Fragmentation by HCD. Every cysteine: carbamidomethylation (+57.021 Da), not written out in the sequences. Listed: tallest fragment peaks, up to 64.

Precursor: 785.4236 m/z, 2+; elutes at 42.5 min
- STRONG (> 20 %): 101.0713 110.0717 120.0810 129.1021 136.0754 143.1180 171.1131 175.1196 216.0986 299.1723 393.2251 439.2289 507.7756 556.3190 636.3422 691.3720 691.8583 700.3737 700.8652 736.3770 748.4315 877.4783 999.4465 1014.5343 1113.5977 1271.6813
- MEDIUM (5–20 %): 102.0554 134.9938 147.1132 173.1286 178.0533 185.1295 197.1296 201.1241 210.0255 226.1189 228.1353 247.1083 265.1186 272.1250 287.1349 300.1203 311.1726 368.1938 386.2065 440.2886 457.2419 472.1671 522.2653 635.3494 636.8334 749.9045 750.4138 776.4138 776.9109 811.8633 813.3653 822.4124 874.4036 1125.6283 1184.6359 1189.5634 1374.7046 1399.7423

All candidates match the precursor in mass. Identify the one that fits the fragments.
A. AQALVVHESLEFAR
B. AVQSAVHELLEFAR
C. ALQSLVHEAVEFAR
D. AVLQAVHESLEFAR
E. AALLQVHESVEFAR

AVQSAVHELLEFAR (B).

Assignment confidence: 99%
Interpreted peaks:
imm Q: 101.0713
imm E: 102.0554
imm H: 110.0717
imm F: 120.0810
a2: 143.1180
b2: 171.1131
y1: 175.1196
QS internal: 216.0986
VQ internal: 228.1353
QSA internal: 287.1349
b3: 299.1723
b4-H2O: 368.1938
b4: 386.2065
y3: 393.2251
b5-H2O: 439.2289
b5: 457.2419
y8 2+: 507.7756
y4: 522.2653
b6: 556.3190
y5: 635.3494
y11 2+: 636.3422
y12-H2O 2+: 691.3720
y12-NH3 2+: 691.8583
y12 2+: 700.3737
y6: 748.4315
y13 2+: 749.9045
p-H2O 2+: 776.4138
p-NH3 2+: 776.9109
b8: 822.4124
y7: 877.4783
y8: 1014.5343
y9: 1113.5977
y10: 1184.6359
y11: 1271.6813
y12: 1399.7423